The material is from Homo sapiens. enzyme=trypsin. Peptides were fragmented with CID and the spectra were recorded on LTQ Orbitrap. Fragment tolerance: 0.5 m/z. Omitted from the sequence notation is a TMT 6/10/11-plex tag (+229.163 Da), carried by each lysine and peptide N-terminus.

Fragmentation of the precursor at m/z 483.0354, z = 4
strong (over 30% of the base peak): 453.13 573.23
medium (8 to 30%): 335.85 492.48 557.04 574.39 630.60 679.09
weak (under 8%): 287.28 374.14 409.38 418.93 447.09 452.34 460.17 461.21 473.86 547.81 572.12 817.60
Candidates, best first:
#1 TEIPFEFPLHLK (0.99)
Precursor error: -2.7 ppm
Matched intensity: 95%
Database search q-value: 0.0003
From protein: Vacuolar protein sorting-associated protein 26C (VPS26C, O14972)
Residues: 89-100
Species: Homo sapiens
Neutral mass: 1928.112 Da
Stretches of unproven order: T1-E2, P8-K12
Peak labels: 335.85 is b4++, 409.38 is b5++, 418.93 is y5++, 453.13 is y9+++, 460.17 is b2, 461.21 is b2 isotope, 473.86 is b6++, 492.48 is y6++, 557.04 is y7++, 573.23 is b3, 574.39 is b3 isotope, 630.60 is y8++, 679.09 is y9++